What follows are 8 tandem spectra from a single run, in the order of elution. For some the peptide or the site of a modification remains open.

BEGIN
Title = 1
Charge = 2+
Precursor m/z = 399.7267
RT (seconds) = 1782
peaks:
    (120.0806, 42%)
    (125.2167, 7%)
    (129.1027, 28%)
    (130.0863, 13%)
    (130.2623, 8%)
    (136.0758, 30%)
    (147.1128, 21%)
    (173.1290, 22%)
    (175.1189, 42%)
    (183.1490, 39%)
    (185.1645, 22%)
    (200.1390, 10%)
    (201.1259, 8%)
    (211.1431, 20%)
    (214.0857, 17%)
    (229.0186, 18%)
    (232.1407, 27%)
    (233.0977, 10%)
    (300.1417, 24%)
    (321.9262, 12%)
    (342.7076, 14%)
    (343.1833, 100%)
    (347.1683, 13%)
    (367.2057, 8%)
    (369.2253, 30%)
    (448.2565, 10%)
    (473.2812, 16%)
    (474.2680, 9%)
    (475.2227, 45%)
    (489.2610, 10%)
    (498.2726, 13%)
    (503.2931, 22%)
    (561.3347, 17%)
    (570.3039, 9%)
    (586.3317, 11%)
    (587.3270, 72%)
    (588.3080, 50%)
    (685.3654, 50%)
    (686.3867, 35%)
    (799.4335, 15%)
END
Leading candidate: LPLENGR, leaning
Precursor neutral mass: 797.439 Da
Explained peaks:
175.1189 y1
183.1490 a2
211.1431 b2
232.1407 y2
343.1833 y6++
475.2227 y4
570.3039 y5-H2O
588.3080 y5
685.3654 y6

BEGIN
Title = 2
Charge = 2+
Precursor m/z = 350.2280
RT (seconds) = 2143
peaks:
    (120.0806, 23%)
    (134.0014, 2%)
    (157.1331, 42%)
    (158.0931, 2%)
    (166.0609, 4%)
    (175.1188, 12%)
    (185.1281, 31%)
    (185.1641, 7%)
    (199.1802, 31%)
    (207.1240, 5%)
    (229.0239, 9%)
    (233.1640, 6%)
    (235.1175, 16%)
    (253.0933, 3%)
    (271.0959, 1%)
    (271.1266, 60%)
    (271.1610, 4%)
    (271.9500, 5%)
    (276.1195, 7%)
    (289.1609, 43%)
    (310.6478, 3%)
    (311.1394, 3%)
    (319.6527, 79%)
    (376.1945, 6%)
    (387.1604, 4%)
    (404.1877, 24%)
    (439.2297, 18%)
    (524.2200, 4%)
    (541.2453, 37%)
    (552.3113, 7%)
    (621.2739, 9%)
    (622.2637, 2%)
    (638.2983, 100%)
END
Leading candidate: not identified
Precursor neutral mass: 698.441 Da

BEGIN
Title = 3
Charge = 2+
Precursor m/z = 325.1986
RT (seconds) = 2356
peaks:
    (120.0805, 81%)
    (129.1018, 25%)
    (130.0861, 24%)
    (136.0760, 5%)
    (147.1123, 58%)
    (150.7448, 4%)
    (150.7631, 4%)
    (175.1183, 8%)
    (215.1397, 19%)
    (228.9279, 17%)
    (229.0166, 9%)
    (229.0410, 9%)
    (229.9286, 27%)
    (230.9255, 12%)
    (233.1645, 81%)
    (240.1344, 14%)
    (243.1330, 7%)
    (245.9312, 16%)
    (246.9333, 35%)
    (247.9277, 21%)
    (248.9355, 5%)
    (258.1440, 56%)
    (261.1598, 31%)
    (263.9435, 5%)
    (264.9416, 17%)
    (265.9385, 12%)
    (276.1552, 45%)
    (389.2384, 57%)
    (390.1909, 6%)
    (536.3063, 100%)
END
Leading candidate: no confident match
Precursor neutral mass: 648.383 Da

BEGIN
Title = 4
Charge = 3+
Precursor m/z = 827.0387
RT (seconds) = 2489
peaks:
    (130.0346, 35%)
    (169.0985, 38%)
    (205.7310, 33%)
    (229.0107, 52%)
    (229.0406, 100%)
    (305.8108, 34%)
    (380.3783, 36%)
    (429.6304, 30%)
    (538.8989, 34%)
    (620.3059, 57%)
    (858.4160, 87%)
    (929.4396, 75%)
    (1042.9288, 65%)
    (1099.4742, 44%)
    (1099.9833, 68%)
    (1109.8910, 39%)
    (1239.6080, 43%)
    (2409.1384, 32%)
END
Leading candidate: unidentified
Precursor neutral mass: 2478.094 Da

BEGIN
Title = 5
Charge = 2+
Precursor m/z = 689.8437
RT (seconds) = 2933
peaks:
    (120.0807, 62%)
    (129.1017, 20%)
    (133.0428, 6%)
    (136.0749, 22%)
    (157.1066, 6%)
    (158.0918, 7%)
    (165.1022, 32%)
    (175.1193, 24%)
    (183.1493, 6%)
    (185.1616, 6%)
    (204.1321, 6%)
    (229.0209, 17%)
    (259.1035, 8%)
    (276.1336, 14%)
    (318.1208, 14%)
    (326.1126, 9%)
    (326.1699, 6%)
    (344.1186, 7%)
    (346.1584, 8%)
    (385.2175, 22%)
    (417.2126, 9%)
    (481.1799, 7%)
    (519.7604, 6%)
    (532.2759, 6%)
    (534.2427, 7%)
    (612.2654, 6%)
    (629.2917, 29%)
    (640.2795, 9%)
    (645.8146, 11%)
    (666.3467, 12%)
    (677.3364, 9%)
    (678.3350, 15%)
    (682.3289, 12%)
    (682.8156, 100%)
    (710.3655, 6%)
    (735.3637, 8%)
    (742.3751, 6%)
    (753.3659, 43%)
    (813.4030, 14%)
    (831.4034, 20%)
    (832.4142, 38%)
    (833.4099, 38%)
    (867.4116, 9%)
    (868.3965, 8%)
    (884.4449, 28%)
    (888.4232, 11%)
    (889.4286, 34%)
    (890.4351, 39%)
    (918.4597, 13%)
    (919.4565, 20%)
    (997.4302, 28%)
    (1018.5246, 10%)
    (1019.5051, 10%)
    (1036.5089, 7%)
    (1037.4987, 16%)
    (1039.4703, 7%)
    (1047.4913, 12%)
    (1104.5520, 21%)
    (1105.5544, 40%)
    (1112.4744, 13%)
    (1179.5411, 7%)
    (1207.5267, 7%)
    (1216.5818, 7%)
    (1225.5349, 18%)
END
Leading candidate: unassigned
Precursor neutral mass: 1377.673 Da

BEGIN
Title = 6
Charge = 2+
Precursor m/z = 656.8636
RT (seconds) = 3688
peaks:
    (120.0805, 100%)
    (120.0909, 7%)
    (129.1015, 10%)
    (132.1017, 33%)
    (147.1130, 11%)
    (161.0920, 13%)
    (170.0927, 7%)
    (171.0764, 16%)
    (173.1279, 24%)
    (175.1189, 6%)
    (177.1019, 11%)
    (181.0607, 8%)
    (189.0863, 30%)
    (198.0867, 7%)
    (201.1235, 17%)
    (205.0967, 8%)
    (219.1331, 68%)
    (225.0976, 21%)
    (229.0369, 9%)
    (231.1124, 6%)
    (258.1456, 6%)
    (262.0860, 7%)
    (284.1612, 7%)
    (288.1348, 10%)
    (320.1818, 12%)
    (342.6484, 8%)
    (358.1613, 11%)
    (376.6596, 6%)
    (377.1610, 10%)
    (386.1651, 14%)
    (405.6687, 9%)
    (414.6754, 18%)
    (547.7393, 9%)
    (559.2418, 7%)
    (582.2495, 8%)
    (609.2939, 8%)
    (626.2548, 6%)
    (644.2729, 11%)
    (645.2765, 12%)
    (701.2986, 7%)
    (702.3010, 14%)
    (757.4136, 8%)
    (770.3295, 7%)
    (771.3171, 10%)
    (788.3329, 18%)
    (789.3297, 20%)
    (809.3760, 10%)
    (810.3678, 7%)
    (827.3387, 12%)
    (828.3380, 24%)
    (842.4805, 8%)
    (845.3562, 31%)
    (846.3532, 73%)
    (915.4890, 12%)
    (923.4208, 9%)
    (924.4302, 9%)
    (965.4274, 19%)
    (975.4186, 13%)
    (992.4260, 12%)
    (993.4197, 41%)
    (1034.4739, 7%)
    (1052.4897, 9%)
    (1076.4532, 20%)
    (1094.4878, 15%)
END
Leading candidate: not identified
Precursor neutral mass: 1311.713 Da

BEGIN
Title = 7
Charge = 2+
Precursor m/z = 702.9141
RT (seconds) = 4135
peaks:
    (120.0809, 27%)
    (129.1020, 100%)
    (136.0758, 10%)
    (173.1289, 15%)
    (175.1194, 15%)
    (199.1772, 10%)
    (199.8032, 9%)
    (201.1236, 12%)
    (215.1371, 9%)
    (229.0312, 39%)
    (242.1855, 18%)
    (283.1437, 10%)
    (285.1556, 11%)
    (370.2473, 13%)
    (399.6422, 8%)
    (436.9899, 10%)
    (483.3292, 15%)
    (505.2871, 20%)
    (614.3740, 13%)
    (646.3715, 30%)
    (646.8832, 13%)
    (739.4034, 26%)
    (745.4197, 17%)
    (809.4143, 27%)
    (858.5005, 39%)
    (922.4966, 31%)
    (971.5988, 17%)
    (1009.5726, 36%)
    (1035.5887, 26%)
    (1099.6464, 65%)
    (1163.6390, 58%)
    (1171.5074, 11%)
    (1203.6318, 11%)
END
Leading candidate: LKGAILTTM[+15.9949]LATR, fairly confident
Precursor neutral mass: 1403.814 Da
Explained peaks:
175.1194 y1
242.1855 b2
370.2473 b4
483.3292 b5
614.3740 y12-CH4SO++
646.3715 y12++
745.4197 y7-CH4SO
809.4143 y7
858.5005 y8-CH4SO
922.4966 y8
1035.5887 y9
1099.6464 y11-CH4SO
1163.6390 y11

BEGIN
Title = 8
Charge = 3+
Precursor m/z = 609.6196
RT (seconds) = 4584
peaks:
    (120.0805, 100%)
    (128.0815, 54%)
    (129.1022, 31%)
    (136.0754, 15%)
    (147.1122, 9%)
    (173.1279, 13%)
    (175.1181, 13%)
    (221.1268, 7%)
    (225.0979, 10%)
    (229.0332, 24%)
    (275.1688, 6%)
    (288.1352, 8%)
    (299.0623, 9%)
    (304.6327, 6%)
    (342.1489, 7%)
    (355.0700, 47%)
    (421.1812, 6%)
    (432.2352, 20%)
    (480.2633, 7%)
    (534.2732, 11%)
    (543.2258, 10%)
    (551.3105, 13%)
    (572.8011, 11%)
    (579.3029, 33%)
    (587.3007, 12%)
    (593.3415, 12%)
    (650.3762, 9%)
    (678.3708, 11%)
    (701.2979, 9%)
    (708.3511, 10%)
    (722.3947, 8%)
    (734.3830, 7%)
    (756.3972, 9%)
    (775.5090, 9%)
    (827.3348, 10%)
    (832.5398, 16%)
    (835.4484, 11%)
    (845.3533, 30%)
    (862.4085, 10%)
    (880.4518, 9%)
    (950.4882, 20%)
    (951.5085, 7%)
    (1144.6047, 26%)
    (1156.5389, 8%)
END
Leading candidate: no reliable match
Precursor neutral mass: 1825.837 Da

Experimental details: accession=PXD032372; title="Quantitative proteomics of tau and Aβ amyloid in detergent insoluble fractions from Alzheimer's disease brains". The biological source of the sample is Homo sapiens. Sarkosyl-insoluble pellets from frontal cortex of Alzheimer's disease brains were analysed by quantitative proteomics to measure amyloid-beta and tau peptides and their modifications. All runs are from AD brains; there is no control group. The sample: material: frontal cortex; clinical group: Alzheimer's disease. Proteolysis: trypsin. Acquisition details: instrument Orbitrap Eclipse, fragmentation HCD.